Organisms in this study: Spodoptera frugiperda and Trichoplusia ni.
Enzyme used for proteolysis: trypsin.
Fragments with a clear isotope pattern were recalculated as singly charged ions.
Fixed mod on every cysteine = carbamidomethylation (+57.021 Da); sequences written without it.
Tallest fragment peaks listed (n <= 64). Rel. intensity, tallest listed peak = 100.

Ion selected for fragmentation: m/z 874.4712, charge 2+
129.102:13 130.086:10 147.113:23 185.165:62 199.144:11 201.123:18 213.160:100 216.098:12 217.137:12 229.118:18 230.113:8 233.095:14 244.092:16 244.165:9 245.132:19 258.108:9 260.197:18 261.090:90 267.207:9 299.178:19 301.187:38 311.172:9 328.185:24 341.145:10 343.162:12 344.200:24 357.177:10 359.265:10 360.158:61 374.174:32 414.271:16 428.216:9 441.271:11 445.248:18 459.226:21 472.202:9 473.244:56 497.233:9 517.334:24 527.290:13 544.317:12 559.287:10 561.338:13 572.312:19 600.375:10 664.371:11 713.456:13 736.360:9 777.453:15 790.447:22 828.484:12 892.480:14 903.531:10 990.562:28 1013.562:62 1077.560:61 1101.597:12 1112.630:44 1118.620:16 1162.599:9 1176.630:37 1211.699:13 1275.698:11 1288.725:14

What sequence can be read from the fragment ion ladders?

Since the precursor at m/z 874.4712 has charge 2+, its neutral mass is 1746.928 Da.

y-ion series, C-terminus onward, starting at 19.018 (water plus a proton):
y1 147.113: +128.095 = K
y2 260.197: +113.084 = L/I
y3 359.265: +99.068 = V
y5 517.334: +158.069 = perhaps A + S, or G + T (order unknown)
y6 664.371: +147.037 = M(+15.99)
y7 777.453: +113.082 = L/I
y8 892.480: +115.027 = D
y10 1077.560: +185.080 = perhaps A + N, or G + Q (order unknown)
y11 1176.630: +99.070 = V
y12 1275.698: +99.068 = V
Remainder from the last y ion to MH+: 472.24 = residues not identified by this step

From the N-terminus, the b series, with one proton (1.007) as its origin:
b2 213.160: +212.153 = perhaps L/I + V (order unknown)
b3 344.200: +131.040 = M
b4 473.244: +129.044 = E
b5 572.312: +99.068 = V

These singly charged ions give only part of the sequence: [212.153 Da]MEVV[185.080 Da]DLM(ox)[158.069 Da]VLK. L is written for L/I.

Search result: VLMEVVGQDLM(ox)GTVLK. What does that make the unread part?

The gap of 212.153 is VL, calculated 212.152.
The gap of 185.080 is GQ, calculated 185.080.
The gap of 158.069 is GT, calculated 158.069.
Its calculated mass is 1746.926 Da, and the precursor gives 1746.928.

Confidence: confident, 99%
Peak identities: 129.102 y1-H2O+ | 130.086 y1-NH3+ | 147.113 y1+ | 185.165 a2+ | 213.160 b2+ | 260.197 y2+ | 328.185 int. EVV | 344.200 b3+ | 357.177 int. QDL | 359.265 y3+ | 360.158 int. MEV | 374.174 int. LME | 445.248 a4+ | 459.226 int. MEVV | 473.244 b4+ | 517.334 y5+ | 544.317 a5+ | 572.312 b5+ | 600.375 y6-CH4SO+ | 664.371 y6+ | 713.456 y7-CH4SO+ | 777.453 y7+ | 828.484 y8-CH4SO+ | 892.480 y8+ | 1013.562 y10-CH4SO+ | 1077.560 y10+ | 1112.630 y11-CH4SO+ | 1176.630 y11+ | 1211.699 y12-CH4SO+ | 1275.698 y12+